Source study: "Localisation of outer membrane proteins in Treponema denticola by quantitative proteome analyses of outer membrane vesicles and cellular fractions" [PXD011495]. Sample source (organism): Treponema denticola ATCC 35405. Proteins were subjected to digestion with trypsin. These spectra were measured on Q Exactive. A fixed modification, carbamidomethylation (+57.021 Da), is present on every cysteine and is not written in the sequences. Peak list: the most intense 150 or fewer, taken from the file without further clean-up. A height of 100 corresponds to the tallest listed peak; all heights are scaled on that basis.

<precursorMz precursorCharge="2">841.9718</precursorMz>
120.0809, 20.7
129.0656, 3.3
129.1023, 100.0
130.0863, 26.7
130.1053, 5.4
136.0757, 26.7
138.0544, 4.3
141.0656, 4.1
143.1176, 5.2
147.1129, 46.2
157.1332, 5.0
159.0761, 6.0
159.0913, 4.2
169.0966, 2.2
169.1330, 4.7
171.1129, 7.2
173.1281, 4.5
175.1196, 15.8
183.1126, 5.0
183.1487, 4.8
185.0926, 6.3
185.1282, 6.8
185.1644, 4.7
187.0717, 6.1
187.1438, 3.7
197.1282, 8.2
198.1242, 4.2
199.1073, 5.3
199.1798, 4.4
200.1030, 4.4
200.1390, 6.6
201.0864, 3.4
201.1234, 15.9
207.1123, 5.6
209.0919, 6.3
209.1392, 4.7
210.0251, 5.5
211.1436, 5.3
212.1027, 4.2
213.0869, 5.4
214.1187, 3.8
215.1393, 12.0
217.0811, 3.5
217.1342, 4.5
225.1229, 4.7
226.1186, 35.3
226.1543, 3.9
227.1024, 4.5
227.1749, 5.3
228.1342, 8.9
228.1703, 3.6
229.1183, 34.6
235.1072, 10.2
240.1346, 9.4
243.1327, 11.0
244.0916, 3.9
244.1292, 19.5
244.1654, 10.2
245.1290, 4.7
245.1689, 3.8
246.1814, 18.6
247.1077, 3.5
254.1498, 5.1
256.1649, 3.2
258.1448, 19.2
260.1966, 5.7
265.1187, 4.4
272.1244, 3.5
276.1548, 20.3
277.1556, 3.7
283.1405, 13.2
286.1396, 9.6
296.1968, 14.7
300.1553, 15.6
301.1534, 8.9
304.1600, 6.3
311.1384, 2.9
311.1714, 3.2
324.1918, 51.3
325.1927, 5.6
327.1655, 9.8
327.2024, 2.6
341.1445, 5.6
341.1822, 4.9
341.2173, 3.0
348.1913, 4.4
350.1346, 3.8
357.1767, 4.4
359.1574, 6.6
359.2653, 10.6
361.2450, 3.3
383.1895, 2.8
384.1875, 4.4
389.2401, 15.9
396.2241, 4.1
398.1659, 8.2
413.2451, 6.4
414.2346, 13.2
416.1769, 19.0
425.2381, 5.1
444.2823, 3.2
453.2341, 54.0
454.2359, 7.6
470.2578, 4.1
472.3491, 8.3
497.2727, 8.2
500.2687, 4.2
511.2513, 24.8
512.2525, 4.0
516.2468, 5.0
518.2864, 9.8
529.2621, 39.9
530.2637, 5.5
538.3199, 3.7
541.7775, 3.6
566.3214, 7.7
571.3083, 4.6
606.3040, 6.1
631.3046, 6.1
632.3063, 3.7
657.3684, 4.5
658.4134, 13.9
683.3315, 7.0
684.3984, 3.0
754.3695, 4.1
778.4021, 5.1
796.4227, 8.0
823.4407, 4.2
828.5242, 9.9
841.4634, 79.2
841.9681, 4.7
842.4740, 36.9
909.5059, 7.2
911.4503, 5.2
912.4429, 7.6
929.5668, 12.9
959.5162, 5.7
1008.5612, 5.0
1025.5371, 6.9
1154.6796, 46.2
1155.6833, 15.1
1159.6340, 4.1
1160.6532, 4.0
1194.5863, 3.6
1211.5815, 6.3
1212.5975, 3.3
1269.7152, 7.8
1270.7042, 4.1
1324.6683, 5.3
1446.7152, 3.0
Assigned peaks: 129.1023 = y1-18, 130.0863 = y1-17, 130.1053 = y1-18+i, 143.1176 = a2, 147.1129 = y1, 171.1129 = b2, 228.1342 = internal GIG, 228.1703 = y2-18, 246.1814 = y2, 258.1448 = a3, 286.1396 = b3, 300.1553 = internal IGE, 301.1534 = internal GDK, 327.1655 = internal PQT, 341.1445 = internal DPQ, 341.1822 = internal KDP, 357.1767 = internal GIGE, 359.1574 = internal DKD, 359.2653 = y3, 384.1875 = internal PQTG, 396.2241 = b4-18, 414.2346 = b4, 416.1769 = internal GDKD, 472.3491 = y4, 497.2727 = internal PQTGI, 511.2513 = b5-18, 512.2525 = b5-18+i, 529.2621 = b5, 530.2637 = b5+i, 541.7775 = b11^2, 606.3040 = b12^2, 658.4134 = y6, 754.3695 = b7, 828.5242 = y8, 841.9681 = p^2, 912.4429 = b9, 929.5668 = y9, 1154.6796 = y11, 1155.6833 = y11+i, 1211.5815 = b12, 1269.7152 = y12, 1324.6683 = b13
Candidates, best first:
  IGDKDPQTGIGELLVK - confident
PTMs: none | Chemical formula: C74H127N19O25 | Error: +2.4 ppm | Intensity explained: 39% | Bond coverage: 13 of 15 | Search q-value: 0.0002 | Protein match: AMP-binding enzyme family protein (TDE_2186, Q73KN1) | Species: Treponema denticola | Neutral mass: 1681.929 Da | Residues whose order the peaks leave open: I1-G2, P6-Q7